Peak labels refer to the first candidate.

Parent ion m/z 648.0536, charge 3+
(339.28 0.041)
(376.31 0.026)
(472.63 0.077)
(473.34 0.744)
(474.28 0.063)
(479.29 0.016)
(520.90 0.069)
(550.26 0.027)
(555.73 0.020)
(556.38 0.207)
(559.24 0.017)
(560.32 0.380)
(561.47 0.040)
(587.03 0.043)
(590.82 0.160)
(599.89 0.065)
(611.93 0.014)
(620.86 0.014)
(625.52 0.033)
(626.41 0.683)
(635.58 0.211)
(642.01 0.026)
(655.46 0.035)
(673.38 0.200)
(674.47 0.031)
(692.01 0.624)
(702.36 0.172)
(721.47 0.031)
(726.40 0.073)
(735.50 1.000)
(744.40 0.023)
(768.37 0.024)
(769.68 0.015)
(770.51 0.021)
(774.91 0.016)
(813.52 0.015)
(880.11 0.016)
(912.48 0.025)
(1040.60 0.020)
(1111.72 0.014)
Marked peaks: 376.31 = y1 +K[+229.1629], 473.34 = y2 +P, 560.32 = y3 +S, 673.38 = y4 +L, 744.40 = y5 +A, 702.36 = b4, 912.48 = b6 +PL, 1040.60 = b7 +Q, 520.90 = b7²⁺, 556.38 = b8²⁺ +A, 599.89 = b9²⁺ +S, 635.58 = b10²⁺ +A, 692.01 = b11²⁺ +L, 735.50 = b12²⁺ +S, 655.46 = y4-H2O, 590.82 = b9-H2O²⁺, 626.41 = b10-H2O²⁺, 474.28 = y2 isotope, 561.47 = y3 isotope, 674.47 = y4 isotope
First choice: [+229.1629]-IDMIPLQASALSPK[+229.1629] [confident]
Mods: a TMT 6/10/11-plex tag on the N-terminus and a TMT 6/10/11-plex tag on K14 | Calculated monoisotopic mass: 1941.1375 Da | Cleavages seen: 9 of 13 | Protein match: Phosphatidylinositol phosphate kinase (PAPYR_7422, A0ABQ8UEF2) | Residues: 1598-1611 | Organism: Paratrimastix pyriformis | Residues whose order the peaks leave open: I1-I4, P5-L6

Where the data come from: Sample origin: Paratrimastix pyriformis. Experimental condition: material: cells; tmt channels: differential centrifugation subcellular fractions (LOPIT). The digesting enzyme was trypsin. Acquisition details: instrument Orbitrap Fusion, fragmentation CID. Fragment tolerance: 0.5 m/z.